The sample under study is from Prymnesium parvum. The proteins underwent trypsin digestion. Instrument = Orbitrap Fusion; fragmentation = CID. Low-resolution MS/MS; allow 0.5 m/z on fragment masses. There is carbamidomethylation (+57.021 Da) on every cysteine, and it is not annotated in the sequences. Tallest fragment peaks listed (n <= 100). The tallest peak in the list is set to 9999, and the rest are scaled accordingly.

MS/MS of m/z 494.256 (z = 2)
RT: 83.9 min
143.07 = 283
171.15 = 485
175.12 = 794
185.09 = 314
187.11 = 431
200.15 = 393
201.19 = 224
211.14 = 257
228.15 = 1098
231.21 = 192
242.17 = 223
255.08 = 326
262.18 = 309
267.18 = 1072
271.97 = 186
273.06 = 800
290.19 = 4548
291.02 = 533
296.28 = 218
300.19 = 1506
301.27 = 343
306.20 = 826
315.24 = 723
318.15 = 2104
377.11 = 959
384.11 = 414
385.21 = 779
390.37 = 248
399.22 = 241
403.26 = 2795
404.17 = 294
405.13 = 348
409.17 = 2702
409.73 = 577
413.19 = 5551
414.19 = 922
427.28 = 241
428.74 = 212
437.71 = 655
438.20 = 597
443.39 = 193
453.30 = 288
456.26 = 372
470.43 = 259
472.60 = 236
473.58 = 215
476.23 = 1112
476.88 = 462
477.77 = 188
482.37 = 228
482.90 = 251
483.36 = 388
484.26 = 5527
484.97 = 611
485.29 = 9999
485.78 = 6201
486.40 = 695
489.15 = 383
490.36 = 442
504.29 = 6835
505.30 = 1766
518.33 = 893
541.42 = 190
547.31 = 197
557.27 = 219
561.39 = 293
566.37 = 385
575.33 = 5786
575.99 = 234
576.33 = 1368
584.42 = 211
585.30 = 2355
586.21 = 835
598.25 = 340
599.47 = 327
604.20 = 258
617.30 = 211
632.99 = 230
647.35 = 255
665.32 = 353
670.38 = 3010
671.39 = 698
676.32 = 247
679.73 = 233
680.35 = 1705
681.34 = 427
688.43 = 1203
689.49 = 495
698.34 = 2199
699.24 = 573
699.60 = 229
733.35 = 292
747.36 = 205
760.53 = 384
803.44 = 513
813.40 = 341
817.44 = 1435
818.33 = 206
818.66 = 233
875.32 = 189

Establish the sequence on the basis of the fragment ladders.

The precursor sits at m/z 494.256 with charge 2+, so the neutral mass is 986.497 Da.

Start at 19.018 (water plus a proton) and follow the y series from the C-terminus:
y1 175.12: +156.10 = R
y2 290.19: +115.07 = D
y3 403.26: +113.07 = L/I
y4 504.29: +101.03 = T
y5 575.33: +71.04 = A
y6 688.43: +113.10 = L/I
y7 803.44: +115.01 = D
Whole peptide (MH+) minus the last y ion: 184.06 = possibly A + L/I, or P + S

b ions: N-terminus first, starting mass one proton (1.007):
b2 185.09: +184.08 = possibly A + L/I, or P + S
b3 300.19: +115.10 = D
b4 413.19: +113.00 = L/I
b5 484.26: +71.07 = A
b6 585.30: +101.04 = T
b7 698.34: +113.04 = L/I
b8 813.40: +115.06 = D
Last b -> MH+ - H2O (whole peptide): 156.09 = R

That gives [gap 184.08]DLATLDR; these steps do not settle the rest. Leu and Ile weigh the same, so both are written L.

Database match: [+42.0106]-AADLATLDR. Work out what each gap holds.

[+42.0106]-AA weighs 184.085, for the gap of 184.08.
Calculated mass 986.503 Da; observed 986.497 Da.

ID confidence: high, 99%
Peak assignments: y1+ = 175.12; y2+ = 290.19; y3+ = 403.26; y4+ = 504.29; y5+ = 575.33; y6+ = 688.43; y7+ = 803.44; b2+ = 185.09; b3+ = 300.19; b4+ = 413.19; b5+ = 484.26; b6+ = 585.30; b7+ = 698.34; b8+ = 813.40; y2-NH3+ = 273.06; b7-H2O+ = 680.35; a7+ or y6-H2O+ = 670.38; parent-H2O++ = 485.29; y3+ 13C = 404.17; b4+ 13C = 414.19; y4+ 13C = 505.30; b6+ 13C = 586.21; b7-H2O+ 13C = 681.34; y6+ 13C = 689.49; b7+ 13C = 699.24